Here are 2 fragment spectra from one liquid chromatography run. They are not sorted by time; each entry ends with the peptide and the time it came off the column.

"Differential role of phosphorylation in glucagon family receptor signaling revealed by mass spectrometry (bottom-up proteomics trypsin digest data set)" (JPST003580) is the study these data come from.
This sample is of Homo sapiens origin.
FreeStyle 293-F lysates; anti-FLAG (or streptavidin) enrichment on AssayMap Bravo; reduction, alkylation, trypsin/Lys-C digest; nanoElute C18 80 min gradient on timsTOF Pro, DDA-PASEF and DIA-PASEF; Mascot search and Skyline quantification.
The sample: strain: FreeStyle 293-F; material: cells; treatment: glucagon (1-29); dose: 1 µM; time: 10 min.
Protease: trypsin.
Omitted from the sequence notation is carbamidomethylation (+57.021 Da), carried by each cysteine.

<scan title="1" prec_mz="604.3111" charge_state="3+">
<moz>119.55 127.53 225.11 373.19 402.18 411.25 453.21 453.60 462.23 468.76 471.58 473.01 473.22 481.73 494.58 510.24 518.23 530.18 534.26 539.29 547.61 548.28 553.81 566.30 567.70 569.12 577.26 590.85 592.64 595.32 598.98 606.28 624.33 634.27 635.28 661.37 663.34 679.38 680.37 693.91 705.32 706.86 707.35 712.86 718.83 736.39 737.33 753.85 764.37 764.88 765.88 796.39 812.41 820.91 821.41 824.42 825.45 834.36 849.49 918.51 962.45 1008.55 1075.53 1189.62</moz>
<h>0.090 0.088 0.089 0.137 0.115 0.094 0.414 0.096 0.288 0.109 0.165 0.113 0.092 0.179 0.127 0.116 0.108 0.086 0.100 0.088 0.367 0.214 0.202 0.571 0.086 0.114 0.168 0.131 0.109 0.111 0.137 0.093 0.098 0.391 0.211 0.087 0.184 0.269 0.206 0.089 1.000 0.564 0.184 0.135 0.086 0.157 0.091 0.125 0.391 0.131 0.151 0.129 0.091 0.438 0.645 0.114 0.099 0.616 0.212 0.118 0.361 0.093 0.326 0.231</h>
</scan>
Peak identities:
* 705.32 = y7
* 821.41 = y15++ isotope
* 834.36 = y8
* 706.86 = y13++
* 820.91 = y15++
* 453.21 = internal LDSH
* 634.27 = y6
* 764.37 = y14++
* 547.61 = y15+++
* 962.45 = y9
* 1075.53 = y10
* 462.23 = y4
* 849.49 = b8
* 553.81 = b10++
* 663.34 = y12++
* 481.73 = y9++
* 577.26 = y5
* 736.39 = b7
* 373.19 = y3-H2O
* 473.22 = y9-NH3++
* 812.41 = y15-NH3++
Best candidate: GLLDSHLIKEAGDAESR [very strong]
Recorded at 41.4 min

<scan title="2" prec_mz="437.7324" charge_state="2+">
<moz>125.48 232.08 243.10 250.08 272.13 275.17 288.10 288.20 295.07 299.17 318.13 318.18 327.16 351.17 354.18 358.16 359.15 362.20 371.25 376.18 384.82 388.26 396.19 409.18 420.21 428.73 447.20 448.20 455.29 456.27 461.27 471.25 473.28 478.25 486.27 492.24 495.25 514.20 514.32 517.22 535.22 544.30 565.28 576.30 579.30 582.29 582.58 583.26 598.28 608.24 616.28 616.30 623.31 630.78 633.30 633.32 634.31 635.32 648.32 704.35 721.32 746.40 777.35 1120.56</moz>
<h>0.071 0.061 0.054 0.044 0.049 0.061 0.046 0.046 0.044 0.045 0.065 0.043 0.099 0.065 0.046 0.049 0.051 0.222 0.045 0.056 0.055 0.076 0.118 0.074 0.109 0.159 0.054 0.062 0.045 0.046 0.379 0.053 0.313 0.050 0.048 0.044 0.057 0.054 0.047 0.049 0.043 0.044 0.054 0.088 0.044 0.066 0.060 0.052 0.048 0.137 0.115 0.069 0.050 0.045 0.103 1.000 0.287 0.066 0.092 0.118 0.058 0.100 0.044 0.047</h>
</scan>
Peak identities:
* 633.32 = y6
* 461.27 = y4
* 362.20 = y3
* 428.73 = precursor-H2O++
* 396.19 = b4-H2O
* 746.40 = y7
* 576.30 = y5
* 616.30 = y6-NH3
* 582.29 = b6-H2O
* 275.17 = y2
* 495.25 = b5-H2O
* 359.15 = internal GDVS
* 299.17 = b3
Best candidate: QLGDVSQK [very strong]
Recorded at 16.1 min